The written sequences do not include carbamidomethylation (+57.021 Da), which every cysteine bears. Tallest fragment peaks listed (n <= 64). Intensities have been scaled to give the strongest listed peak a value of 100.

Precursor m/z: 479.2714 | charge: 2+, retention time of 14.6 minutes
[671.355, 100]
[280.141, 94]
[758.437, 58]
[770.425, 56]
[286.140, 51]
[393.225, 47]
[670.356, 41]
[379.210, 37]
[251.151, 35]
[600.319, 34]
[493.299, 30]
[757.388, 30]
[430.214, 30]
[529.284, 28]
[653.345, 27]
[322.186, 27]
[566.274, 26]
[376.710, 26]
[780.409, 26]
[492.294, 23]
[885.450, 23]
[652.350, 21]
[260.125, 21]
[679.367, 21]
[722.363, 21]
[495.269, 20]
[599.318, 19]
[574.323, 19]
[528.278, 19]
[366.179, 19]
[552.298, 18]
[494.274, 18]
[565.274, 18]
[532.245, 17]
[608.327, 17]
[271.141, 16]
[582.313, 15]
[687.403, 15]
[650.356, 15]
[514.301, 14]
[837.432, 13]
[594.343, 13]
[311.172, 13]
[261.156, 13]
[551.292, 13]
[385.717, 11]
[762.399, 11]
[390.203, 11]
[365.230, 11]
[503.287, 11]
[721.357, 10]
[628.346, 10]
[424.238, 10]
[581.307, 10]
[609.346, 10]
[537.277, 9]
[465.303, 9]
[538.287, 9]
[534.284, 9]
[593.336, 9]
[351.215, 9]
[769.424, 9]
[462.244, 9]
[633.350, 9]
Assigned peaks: 261.156 y2 | 271.141 b3 | 390.203 y3 | 503.287 y4 | 574.323 y5 | 679.367 b7-H2O | 687.403 y6 | 758.437 y7
Peptide: AQALALENK - 0.90
Modifications: none
Share of listed intensity explained: 11%
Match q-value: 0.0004
From protein: Acetyl-CoA carboxylase carboxyltransferase (accB, Q1DG59)
Residues: 130-138
Species: Myxococcus xanthus
Observed mass: 956.528 Da
Order taken from the database: A1-Q2, N8-K9

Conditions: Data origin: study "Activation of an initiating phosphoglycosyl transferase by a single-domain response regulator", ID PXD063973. Sample organism: Myxococcus xanthus DK 1622. Experimental condition: strain: DK1622 background; material: cells. The digest was prepared with trypsin. MS/MS on Orbitrap Exploris 480, fragmentation by HCD.